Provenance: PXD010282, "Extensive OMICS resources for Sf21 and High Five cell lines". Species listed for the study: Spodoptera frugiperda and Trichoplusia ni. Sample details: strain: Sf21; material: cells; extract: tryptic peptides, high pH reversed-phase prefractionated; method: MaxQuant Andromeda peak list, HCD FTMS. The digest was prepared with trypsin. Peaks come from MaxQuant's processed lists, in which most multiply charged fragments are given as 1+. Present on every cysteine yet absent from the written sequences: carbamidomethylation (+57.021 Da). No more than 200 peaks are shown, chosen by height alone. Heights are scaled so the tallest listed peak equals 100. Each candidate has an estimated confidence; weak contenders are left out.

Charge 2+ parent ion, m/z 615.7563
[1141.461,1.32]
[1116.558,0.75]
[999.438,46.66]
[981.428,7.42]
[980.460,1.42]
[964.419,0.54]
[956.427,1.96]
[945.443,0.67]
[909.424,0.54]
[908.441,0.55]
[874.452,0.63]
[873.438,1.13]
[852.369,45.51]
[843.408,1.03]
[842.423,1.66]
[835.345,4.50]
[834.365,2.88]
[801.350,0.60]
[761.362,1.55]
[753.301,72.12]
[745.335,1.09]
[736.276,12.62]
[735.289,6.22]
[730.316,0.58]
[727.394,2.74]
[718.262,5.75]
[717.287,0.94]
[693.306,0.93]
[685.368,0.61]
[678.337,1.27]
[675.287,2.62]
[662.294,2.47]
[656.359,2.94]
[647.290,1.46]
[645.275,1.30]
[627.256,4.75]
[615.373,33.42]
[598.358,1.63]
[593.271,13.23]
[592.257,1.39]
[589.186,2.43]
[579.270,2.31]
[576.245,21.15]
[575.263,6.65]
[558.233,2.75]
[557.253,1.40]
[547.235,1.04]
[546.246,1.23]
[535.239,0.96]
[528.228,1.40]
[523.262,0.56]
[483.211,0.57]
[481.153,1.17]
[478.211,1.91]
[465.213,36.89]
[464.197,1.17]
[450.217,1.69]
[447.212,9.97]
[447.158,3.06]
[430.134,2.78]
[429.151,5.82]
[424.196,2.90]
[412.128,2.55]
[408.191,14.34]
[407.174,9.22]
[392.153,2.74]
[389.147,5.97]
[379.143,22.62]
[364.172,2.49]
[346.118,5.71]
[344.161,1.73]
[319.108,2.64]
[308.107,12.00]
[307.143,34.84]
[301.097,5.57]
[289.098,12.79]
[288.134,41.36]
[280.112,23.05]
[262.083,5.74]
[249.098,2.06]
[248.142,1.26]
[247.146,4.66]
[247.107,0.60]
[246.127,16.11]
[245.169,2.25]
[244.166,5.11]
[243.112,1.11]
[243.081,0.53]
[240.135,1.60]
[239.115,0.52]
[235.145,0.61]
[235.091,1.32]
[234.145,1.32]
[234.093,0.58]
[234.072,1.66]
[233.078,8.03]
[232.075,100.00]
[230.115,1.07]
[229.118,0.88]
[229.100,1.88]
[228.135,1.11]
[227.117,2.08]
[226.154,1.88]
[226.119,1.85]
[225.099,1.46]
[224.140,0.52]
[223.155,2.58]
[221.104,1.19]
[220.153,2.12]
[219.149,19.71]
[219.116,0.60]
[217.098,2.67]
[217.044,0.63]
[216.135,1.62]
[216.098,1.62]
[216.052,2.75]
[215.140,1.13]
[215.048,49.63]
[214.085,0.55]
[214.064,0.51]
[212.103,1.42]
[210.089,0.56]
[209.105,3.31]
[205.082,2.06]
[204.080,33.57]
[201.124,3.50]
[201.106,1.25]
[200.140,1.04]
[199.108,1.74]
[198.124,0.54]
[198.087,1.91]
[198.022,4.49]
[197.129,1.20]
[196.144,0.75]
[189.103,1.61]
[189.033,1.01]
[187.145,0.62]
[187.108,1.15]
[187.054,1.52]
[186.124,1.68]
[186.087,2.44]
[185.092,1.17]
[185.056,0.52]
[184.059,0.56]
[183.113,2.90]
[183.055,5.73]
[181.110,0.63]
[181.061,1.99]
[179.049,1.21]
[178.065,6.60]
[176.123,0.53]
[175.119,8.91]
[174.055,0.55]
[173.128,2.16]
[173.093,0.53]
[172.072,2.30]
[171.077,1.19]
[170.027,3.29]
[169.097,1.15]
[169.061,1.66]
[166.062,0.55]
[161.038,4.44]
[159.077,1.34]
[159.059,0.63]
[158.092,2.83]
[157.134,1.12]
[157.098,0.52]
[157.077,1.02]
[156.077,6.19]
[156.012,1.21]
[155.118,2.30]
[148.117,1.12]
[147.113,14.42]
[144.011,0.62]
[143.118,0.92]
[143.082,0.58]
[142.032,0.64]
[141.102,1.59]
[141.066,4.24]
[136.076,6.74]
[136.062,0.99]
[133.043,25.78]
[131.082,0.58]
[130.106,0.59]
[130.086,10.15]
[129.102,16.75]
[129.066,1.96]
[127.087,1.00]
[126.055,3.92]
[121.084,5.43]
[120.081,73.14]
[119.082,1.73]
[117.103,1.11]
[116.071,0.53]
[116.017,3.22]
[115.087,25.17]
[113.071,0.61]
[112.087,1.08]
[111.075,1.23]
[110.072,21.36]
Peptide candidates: {"ACFVCQGTCK": 0.99}
Modifications: only the fixed ones
Theoretical neutral mass: 1229.4991 Da
Error: -0.9 ppm
Matched intensity: 66%
Bonds covered: 8 of 9
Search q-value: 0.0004
Order taken from the database: A1-C2
Annotated peaks:
y1	147.11
y2	307.14
y3	408.19
y4	465.21
y5	593.27
y6	753.30
y7	852.37
y8	999.44
b2	232.08
b3	379.14
b4	478.21
y1-H2O	129.10
y1-NH3	130.09
y5-H2O	575.26
y5-NH3	576.25
y5-H2O 2+	288.13
y6-H2O	735.29
y6-NH3	736.28
y7-H2O	834.37
y7-NH3	835.35
y8-H2O	981.43
y9-H2O	1141.46
b2-H2O	214.06
a2	204.08
a4	450.22
internal GT-CO	131.08
internal GT-H2O	141.07
internal QG-CO	158.09
internal GT	159.08
internal QG	186.09
internal FV-CO	219.15
internal TC-CO	234.09
internal FV	247.15
internal TC	262.08
internal CF-CO	280.11
internal CQ	289.10
internal GTC-H2O	301.10
internal CF	308.11
internal GTC	319.11
internal CQG	346.12
internal CFV	407.17
imm(F)	120.08
imm(C(cam))	133.04
imm(F) iso1	121.08
y1-H2O iso1	130.11
y1 iso1	148.12
a2 iso1	205.08
internal FV-CO iso1	220.15
b2 iso1	233.08